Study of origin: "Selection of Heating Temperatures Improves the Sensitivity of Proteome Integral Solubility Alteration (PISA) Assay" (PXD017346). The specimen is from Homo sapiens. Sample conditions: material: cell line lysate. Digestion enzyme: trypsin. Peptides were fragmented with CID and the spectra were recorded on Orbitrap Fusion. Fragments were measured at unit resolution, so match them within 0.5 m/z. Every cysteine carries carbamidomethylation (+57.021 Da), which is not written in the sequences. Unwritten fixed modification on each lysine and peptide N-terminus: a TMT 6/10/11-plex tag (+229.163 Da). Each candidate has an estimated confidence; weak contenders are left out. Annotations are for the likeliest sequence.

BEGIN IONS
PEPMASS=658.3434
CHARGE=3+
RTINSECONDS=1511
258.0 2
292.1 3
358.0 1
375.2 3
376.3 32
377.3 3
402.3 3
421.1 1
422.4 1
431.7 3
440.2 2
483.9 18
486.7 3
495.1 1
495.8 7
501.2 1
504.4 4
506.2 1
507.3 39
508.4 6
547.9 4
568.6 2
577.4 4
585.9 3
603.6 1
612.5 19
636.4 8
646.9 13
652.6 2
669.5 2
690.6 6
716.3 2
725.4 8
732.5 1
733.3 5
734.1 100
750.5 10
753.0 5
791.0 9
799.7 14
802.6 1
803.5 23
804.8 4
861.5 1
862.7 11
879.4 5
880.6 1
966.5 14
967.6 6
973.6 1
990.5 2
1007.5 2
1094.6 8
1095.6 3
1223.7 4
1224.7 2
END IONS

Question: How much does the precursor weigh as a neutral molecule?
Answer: By the relation M = (m/z − 1.00728) × 3, M is 1972.008 Da.

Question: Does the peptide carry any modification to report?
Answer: No modifications to list.

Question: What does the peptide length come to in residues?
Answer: It has 12 residues.

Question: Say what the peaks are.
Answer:
734.1 → b10^2+
507.3 → y2
376.3 → y1
803.5 → b5
612.5 → b8^2+
483.9 → b6^2+
966.5 → b6
799.7 → b11^2+
750.5 → y4
1094.6 → b7
636.4 → y3
508.4 → y2 13C
967.6 → b6 13C
879.4 → y5
504.4 → y6^2+
547.9 → b7^2+
1223.7 → b8
585.9 → y7^2+
377.3 → y1 13C
1095.6 → b7 13C
440.2 → y5^2+
669.5 → b9^2+
1224.7 → b8 13C
1007.5 → y6
880.6 → y5 13C

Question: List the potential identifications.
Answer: VMTELYQENEMK
Reliability: firm
Not ruled out: none in contention

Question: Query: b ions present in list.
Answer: b5, b6, b7, b8, b9, b10 and b11.

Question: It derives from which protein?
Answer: Melanoma inhibitory activity protein 2 (MIA2, Q96PC5), residues 992 to 1003 (other genes whose proteins hold it: 1).

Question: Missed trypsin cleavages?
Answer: None were missed.

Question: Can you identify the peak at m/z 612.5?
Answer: The m/z 612.5 peak is b8^2+, meaning the first 8 residues (VMTELYQE), charge 2+.